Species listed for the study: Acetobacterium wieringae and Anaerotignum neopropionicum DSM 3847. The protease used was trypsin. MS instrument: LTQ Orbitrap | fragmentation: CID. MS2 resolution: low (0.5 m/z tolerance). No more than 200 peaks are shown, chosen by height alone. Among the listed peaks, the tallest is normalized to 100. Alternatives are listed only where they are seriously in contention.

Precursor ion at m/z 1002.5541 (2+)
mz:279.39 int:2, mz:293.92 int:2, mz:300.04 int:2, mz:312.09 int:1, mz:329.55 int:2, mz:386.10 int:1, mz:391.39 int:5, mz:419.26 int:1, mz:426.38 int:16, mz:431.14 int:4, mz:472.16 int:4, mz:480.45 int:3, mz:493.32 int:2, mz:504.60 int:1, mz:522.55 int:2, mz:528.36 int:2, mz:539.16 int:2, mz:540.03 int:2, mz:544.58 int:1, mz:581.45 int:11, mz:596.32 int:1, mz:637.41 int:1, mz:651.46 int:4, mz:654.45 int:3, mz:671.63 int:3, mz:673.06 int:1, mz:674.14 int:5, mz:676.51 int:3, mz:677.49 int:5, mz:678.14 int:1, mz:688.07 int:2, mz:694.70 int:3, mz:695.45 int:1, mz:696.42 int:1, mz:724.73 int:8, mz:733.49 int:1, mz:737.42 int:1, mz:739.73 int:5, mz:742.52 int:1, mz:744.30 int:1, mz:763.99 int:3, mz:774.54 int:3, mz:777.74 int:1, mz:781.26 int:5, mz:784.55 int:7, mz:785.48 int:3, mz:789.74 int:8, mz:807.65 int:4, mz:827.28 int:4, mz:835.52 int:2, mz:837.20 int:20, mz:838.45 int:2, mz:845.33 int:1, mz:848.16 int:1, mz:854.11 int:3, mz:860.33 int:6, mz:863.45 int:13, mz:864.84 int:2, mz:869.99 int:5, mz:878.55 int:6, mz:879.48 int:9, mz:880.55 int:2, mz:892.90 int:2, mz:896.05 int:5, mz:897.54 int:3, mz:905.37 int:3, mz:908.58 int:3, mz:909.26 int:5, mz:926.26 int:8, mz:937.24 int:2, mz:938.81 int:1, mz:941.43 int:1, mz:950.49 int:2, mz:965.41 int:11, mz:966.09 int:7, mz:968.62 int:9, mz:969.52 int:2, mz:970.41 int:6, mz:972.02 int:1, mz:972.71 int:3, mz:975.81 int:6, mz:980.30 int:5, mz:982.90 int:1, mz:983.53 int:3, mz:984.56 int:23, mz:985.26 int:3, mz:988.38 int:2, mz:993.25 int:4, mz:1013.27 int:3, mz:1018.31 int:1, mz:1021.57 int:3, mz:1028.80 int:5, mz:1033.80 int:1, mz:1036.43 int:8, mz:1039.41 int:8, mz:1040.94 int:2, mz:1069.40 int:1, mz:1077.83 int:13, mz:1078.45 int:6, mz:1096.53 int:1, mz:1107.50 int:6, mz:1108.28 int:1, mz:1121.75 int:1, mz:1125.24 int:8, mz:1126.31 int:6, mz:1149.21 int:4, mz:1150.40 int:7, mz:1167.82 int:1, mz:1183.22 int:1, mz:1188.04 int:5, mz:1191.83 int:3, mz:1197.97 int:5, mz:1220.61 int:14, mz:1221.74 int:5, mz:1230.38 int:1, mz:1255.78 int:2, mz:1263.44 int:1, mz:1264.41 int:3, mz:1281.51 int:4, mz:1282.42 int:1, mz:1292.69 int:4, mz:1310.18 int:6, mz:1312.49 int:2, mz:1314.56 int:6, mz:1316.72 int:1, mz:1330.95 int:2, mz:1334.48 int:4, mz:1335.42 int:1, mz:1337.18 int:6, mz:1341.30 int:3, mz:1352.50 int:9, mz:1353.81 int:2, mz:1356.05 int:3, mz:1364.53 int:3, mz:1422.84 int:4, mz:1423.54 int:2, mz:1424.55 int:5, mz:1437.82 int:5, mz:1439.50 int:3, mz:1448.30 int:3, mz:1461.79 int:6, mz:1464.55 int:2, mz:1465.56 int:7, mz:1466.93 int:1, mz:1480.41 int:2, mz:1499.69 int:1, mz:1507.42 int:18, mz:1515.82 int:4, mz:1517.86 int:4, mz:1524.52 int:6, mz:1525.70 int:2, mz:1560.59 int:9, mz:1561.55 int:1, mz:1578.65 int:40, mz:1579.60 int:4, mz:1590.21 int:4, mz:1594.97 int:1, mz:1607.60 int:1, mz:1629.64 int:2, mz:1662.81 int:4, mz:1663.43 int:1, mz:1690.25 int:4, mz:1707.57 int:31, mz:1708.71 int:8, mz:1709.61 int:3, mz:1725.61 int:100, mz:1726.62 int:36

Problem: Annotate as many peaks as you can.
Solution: 581.45 [y5]; 878.55 [y8]; 965.41 [y9]; 1036.43 [y10]; 1107.50 [y11]; 1220.61 [y12]; 1461.79 [y14]; 472.16 [b5]; 897.54 [b9]; 968.62 [b10]; 1039.41 [b11]; 860.33 [y8-H2O]; 1515.82 [y15-NH3]; 879.48 [b9-H2O]; 950.49 [b10-H2O]; 1021.57 [b11-H2O]; 1292.69 [b14-H2O]; 880.55 [b9-H2O isotope]; 969.52 [b10 isotope]; 1221.74 [y12 isotope]

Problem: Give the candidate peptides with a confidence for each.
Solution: ADEVGAKIIAASALLTTTMK
Confidence in the match: 0.99

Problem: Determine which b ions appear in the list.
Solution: b5, b9, b10 and b11.